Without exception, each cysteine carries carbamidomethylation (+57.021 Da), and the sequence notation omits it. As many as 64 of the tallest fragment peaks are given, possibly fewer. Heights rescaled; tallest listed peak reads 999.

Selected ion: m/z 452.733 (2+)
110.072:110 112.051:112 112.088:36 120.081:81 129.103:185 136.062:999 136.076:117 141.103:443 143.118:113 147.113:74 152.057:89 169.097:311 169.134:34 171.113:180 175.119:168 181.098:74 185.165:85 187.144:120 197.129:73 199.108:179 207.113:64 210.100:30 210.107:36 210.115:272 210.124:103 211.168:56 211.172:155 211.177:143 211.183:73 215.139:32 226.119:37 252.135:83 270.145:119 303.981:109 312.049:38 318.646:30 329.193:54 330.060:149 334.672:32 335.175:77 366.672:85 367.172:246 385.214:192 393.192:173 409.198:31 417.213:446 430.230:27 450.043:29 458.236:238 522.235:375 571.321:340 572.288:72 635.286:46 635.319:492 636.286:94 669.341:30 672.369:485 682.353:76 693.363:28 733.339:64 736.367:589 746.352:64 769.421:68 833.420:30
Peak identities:
ion	m/z
y1	175.119
y3	393.192
y4	522.235
y5	635.319
y6	736.367
y7	833.420
y7^2	417.213
b2	169.097
b3	270.145
y3-CH4SO	329.193
y4-CH4SO	458.236
y5-CH4SO	571.321
y6-CH4SO	672.369
y7-CH4SO	769.421
y7-CH4SO^2	385.214
b3-H2O	252.135
a2	141.103
immonium R-NH3	112.088
Proposed peptide: APTLEAM[Oxidation]R
How sure: 0.99
Mods: oxidation on M7
Calculated monoisotopic mass: 903.4484 Da
Backbone bonds with an ion: 6 of 7
From protein: Mitogen-activated protein kinase 3 (Mapk3, Q63844)
Residues: 110-117
Observed mass: 903.451 Da
Residues whose order the peaks leave open: A6-M7

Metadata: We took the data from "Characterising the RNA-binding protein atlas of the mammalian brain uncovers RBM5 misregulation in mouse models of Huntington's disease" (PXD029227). Species: Mus musculus. Sample details: material: brain hemisphere dissociated cells; genotype: wild type (R6/2 littermate); treatment: UV cross-linked (254 nm); extract: oligo(dT) pull-down of RNA-bound peptides; method: Q Exactive HF, C18 nanoLC, DDA. Digestion: trypsin. Fragment ions were generated by HCD.